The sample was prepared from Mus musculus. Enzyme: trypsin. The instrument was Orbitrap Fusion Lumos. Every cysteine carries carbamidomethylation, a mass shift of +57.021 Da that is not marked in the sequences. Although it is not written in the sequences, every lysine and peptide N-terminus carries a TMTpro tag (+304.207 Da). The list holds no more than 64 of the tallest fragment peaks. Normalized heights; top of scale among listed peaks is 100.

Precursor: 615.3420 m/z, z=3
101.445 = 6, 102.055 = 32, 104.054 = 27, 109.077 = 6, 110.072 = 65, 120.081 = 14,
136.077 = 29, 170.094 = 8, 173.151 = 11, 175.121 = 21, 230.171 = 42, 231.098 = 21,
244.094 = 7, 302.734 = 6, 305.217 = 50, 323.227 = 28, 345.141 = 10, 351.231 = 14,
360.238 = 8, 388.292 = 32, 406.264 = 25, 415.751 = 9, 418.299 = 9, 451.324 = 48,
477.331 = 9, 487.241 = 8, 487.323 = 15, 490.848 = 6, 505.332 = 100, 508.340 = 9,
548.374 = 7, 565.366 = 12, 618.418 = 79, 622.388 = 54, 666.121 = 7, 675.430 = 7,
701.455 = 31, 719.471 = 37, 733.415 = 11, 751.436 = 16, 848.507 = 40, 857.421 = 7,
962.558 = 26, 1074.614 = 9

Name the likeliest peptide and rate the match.
TVITENMEGNK - 0.99

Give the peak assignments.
{"y1 +K": 451.324, "y2 +N": 565.366, "y3 +G": 622.388, "y4 +E": 751.436, "b1 +T": 406.264, "b2 +V": 505.332, "b3 +I": 618.418, "b4 +T": 719.471, "b5 +E": 848.507, "b6 +N": 962.558, "y4-H2O": 733.415, "b2-H2O": 487.323, "b4-H2O": 701.455, "a2": 477.331, "internal TE": 231.098, "internal EN": 244.094, "internal TEN": 345.141, "imm. E": 102.055, "imm. M": 104.054, "whole tag": 305.217}

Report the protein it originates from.
PH domain leucine-rich repeat-containing protein phosphatase 2 (Phlpp2, Q8BXA7), residues 426 to 436.

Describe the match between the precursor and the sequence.
The error is +1.9 ppm relative to the theoretical m/z of 615.3408.